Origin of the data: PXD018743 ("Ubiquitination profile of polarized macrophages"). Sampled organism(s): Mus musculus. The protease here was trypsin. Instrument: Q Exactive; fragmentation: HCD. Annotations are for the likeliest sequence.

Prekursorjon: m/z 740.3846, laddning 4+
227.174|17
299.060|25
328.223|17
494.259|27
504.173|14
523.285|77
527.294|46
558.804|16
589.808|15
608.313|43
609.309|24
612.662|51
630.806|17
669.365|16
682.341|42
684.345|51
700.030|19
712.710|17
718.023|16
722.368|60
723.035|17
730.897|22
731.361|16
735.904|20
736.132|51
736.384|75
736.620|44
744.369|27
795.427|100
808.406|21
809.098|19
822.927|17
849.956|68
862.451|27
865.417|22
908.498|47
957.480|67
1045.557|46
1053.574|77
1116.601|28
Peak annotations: [(494.26, "y4"), (682.34, "y6"), (795.43, "y7"), (908.50, "y8"), (1045.56, "y9"), (523.29, "y9²⁺"), (1116.60, "y10"), (558.80, "y10²⁺"), (736.38, "y13²⁺"), (849.96, "y16²⁺"), (612.66, "y17³⁺"), (862.45, "b8"), (630.81, "b11²⁺"), (744.37, "b14²⁺"), (808.41, "b15²⁺"), (865.42, "b16²⁺"), (957.48, "b18²⁺"), (684.35, "b19³⁺"), (736.13, "p-NH3⁴⁺"), (227.17, "int(IL)"), (328.22, "int(TIL)")]
Top hit: GPDHQTILFNHGAVQNIAHLLTSPSYK
Confidence: highly likely, 90%
Other contenders: none close
Mods: none
Calculated mass: 2957.5148 Da
Matched intensity: 63%
Bonds covered: 12 of 26
Protein: Armadillo repeat-containing protein 8 (Armc8, Q9DBR3)
Taxon: Mus musculus
Precursor neutral mass: 2957.509 Da
Order not shown by the fragments: G1-L8, F9-N10, G12-V14, T22-S23, P24-K27